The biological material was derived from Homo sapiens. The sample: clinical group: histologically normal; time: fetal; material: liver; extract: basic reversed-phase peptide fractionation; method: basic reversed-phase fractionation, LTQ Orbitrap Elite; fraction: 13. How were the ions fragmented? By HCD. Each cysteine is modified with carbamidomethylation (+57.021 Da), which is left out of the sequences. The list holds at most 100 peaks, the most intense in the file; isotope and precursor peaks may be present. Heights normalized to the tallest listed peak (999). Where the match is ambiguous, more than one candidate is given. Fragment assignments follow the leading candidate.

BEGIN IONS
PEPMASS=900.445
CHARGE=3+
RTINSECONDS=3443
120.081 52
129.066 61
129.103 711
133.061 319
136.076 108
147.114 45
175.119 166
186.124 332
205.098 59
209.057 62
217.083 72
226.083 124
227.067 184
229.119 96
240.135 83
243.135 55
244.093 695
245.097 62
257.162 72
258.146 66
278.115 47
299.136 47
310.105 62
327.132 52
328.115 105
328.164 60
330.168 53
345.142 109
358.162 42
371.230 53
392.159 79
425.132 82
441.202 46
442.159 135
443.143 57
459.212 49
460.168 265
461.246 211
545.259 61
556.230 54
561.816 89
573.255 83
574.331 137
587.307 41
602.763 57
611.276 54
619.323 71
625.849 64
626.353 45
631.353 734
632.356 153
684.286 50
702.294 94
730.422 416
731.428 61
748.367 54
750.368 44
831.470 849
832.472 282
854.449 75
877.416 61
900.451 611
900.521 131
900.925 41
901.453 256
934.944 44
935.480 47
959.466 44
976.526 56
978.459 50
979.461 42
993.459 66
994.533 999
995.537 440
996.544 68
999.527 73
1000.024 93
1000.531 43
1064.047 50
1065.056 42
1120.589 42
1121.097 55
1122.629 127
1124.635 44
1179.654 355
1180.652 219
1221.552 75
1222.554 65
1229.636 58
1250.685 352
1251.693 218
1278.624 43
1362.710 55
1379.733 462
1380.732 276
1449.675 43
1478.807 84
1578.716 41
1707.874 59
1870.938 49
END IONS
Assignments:
- y1, 175.119
- y4, 461.246
- y5, 574.331
- y6, 631.353
- y7, 730.422
- y8, 831.470
- y9, 994.533
- y10, 1122.629
- y10^2, 561.816
- y11, 1179.654
- y12, 1250.685
- y12^2, 625.849
- y13, 1379.733
- y14, 1478.807
- y17^2, 935.480
- y18^2, 999.527
- y19^2, 1064.047
- y20^2, 1120.589
- b2, 244.093
- b3, 345.142
- b4, 460.168
- b5, 573.255
- b6, 702.294
- b8, 993.459
- b10, 1221.552
- b10^2, 611.276
- b16^2, 934.944
- y9-18, 976.526
- y13-17, 1362.710
- b2-18, 226.083
- b2-17, 227.067
- b3-18, 327.132
- b3-17, 328.115
- b4-18, 442.159
- b4-17, 443.143
- b5-17, 556.230
- b6-18, 684.286
- b10-17^2, 602.763
- a5, 545.259
- precursor^3, 900.451
- int AG, 129.066
- int GK, 186.124
- int TD, 217.083
- int DL, 229.119
- int EK-18, 240.135
- int LE, 243.135
- int AGK, 257.162
- int EK, 258.146
- int YN, 278.115
- int NNV, 328.164
- int TDL, 330.168
- int DLE, 358.162
- int LEK, 371.230
- int YNN, 392.159
- int TDLE, 459.212
- Y immonium, 136.076
- b2+i, 245.097
- y12^2+i, 626.353
- y6+i, 632.356
- y7+i, 731.428
- y8+i, 832.472
- y9+i, 995.537
- y9+2i, 996.544
- y18^2+i, 1000.024
- y18^2+2i, 1000.531
- y20^2+i, 1121.097
- y11+i, 1180.652
- b10+i, 1222.554
- y12+i, 1251.693
- y13+i, 1380.732
Assignment: DQTDLEKYNNVEAGKYTVGLGQTR
Match probability: 0.99
Lower-ranked matches: none
Backbone bonds with an ion: 19 of 23 | Protein: Hydroxymethylglutaryl-CoA synthase, mitochondrial (HMGCS2, P54868) | Organism: Homo sapiens